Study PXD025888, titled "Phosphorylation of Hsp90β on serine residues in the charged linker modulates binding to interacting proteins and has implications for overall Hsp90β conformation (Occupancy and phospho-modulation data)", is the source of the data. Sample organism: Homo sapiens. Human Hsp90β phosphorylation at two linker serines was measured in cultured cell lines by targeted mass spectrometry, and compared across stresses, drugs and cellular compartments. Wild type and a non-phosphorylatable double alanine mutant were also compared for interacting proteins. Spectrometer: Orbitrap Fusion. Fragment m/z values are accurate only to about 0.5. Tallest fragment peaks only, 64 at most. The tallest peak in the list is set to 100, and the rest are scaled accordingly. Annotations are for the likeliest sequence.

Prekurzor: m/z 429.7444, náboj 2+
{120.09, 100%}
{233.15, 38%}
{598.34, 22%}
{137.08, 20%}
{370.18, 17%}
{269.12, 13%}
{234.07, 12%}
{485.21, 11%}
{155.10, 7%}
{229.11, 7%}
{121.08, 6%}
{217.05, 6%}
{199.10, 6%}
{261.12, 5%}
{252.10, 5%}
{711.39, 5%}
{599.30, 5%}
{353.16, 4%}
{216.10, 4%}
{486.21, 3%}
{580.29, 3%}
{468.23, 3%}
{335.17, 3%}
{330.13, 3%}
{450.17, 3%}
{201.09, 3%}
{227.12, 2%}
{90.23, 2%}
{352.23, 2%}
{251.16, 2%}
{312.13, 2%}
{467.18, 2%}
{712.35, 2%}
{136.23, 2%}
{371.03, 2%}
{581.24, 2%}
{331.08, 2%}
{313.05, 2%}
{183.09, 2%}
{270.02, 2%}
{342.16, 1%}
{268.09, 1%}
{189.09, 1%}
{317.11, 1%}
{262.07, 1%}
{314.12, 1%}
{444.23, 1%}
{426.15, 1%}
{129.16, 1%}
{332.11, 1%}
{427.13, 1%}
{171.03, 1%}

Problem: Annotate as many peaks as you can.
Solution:
- 155.10: y1
- 269.12: y2
- 370.18: y3
- 485.21: y4
- 598.34: y5
- 711.39: y6
- 261.12: b2
- 137.08: y1-H2O
- 251.16: y2-H2O
- 252.10: y2-NH3
- 352.23: y3-H2O
- 353.16: y3-NH3
- 467.18: y4-H2O
- 468.23: y4-NH3
- 580.29: y5-H2O
- 233.15: a2
- 371.03: y3 isotope
- 486.21: y4 isotope
- 599.30: y5 isotope
- 712.35: y6 isotope

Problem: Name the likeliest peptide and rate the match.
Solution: FLLDTNK[Label:13C(6)15N(2)] (prob. 99%)

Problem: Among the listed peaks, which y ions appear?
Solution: y1, y2, y3, y4, y5 and y6.

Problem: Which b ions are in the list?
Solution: b2.

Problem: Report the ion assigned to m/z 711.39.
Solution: Peak at m/z 711.39, assigned y6: the last 6 residues (LLDTNK), charge 1+.